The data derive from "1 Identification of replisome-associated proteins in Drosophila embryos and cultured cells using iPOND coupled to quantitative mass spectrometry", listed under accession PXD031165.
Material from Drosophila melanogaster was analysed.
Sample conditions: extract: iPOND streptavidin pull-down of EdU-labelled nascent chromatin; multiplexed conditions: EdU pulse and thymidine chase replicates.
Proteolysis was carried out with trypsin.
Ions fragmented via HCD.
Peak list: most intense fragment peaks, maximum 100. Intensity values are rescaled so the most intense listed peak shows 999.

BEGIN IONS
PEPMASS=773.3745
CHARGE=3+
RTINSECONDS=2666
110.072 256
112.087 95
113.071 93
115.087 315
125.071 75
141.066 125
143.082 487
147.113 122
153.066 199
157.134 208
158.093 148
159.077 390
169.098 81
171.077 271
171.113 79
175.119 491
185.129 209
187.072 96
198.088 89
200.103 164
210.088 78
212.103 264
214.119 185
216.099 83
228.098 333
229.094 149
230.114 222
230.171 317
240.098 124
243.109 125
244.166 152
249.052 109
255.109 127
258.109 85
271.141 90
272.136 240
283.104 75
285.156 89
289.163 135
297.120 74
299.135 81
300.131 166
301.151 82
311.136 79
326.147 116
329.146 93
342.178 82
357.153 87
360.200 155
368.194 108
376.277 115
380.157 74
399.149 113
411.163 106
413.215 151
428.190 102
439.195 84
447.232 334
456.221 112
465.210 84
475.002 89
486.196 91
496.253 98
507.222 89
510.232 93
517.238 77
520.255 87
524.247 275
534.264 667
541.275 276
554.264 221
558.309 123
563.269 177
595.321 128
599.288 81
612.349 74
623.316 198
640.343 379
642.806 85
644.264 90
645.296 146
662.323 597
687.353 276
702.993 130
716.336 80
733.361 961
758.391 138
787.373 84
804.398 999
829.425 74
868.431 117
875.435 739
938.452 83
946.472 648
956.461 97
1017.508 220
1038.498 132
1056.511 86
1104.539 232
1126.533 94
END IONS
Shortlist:
1. LAGGNQVGGGGSTSASAAAAAQSSANR | 99%
Formula: C90H152N34O38
Theoretical neutral mass: 2317.1007 Da
Explained intensity: 66%
Bond coverage: 18 of 26
Source protein: Zinc finger protein hangover (hang, Q9VXG1)
Measured neutral mass: 2317.102 Da
Residues whose order the peaks leave open: L1-A2, G3-N5, S12-T13, S14-A15
Fragment annotation: y8 (804.398); y7 (733.361); y9 (875.435); y5 (534.264); y10 (946.472); y6 (662.323); y1 (175.119); internal AA (143.082); internal SA (159.077); b7 (640.343); y4 (447.232); internal AA-CO (115.087); b6 (541.275); b6-NH3 (524.247); internal ASA-H2O (212.103); y2-NH3 (272.136); y12 (1104.539); internal ASA (230.114); y11 (1017.508); b2 (185.129); a2 (157.134); b7-NH3 (623.316); internal VGG (214.119); internal GNQ (300.131); internal AQ (200.103); y3 (360.200); b5 (413.215); internal GGN (229.094); y1-NH3 (158.093); y6-NH3 (645.296); y2 (289.163); b13-H2O (1038.498); internal NQ (243.109); internal SA-H2O (141.066); b11 (868.431); immonium R-NH3 (112.087); internal AAQ (271.141); internal QS-H2O (198.088); internal QVG (285.156); internal GGNQ (357.153); b13 (1056.511); y8-NH3 (787.373); internal QS (216.099); internal NQV (342.178); internal ASAA (301.151); y7-NH3 (716.336); y5-NH3 (517.238); a7 (612.349)